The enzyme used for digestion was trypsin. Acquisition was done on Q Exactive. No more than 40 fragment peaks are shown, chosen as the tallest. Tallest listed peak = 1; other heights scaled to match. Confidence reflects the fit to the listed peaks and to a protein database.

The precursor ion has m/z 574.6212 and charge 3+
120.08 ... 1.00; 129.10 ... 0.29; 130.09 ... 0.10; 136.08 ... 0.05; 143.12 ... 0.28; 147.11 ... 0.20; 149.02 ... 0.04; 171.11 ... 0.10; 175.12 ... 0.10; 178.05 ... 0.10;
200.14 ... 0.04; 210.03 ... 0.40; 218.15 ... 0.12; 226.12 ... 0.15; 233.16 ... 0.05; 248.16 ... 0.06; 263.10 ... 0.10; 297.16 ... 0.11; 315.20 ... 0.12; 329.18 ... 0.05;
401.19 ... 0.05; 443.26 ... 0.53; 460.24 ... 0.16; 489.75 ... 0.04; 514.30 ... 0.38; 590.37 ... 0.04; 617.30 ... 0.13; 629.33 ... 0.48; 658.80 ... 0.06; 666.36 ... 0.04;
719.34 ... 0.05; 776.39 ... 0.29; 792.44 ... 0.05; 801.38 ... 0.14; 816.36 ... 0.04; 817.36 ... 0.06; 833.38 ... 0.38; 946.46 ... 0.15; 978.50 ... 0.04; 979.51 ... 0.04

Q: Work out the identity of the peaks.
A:
120.08: imm(F)
129.10: y1-H2O
130.09: y1-NH3
147.11: y1
200.14: y2-H2O
218.15: y2
226.12: internal PQ
263.10: internal FD
297.16: internal APQ
329.18: y3-NH3
443.26: y4
514.30: y5
629.33: y6
666.36: y12++
719.34: b7
776.39: y7
816.36: b8-NH3
833.38: b8
946.46: b9

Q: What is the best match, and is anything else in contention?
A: {"AN(deam)GFKAENIFDAPQAK": "95%"}

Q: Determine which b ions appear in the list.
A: b7, b8 and b9.

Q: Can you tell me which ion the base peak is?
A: m/z 120.08 is due to imm(F), that is, the immonium ion of phenylalanine.

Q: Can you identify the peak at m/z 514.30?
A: The annotation at m/z 514.30 is y5, which stands for the last 5 residues (APQAK), charge 1+.

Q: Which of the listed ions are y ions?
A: y1, y2, y4, y5, y6, y7 and y12.